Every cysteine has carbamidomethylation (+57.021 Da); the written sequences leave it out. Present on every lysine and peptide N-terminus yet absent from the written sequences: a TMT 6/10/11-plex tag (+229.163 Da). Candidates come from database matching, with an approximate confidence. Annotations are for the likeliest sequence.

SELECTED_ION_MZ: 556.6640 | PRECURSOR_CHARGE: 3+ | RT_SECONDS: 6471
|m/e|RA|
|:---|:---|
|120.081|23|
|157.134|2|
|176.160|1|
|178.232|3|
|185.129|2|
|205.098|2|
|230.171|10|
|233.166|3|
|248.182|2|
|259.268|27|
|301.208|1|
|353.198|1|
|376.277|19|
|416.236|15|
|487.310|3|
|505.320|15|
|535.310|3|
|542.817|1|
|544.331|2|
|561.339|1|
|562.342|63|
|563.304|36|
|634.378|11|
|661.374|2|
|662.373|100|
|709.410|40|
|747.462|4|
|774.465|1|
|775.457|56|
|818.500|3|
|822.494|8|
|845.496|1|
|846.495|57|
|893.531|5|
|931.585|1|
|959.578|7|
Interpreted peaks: 376.28: y1, 505.32: y2, 562.34: y3, 709.41: y4, 822.49: y5, 893.53: y6, 301.21: b1, 416.24: b2, 563.30: b3, 662.37: b4, 775.46: b5, 846.50: b6, 959.58: b7, 487.31: y2-H2O, 544.33: y3-H2O, 535.31: a3, 634.38: a4, 747.46: a5, 818.50: a6, 931.59: a7, 157.13: internal IA-CO, 185.13: internal IA, 205.10: internal FG, 120.08: imm. F, 230.17: tag ion
Assignment: ADFVIALFGEK (confidence 0.99)
Mods: only the fixed ones
Formula: C74[13C]8H128N14[15N]2O20
Monoisotopic mass: 1666.9700 Da
Share of listed intensity explained: 92%
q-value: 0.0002
Species: Bacillus subtilis
Residues whose order the peaks leave open: none

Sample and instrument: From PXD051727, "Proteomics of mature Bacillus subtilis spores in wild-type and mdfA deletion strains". The sample was prepared from Bacillus subtilis PY79. Proteolysis: trypsin. Which instrument? Orbitrap Fusion.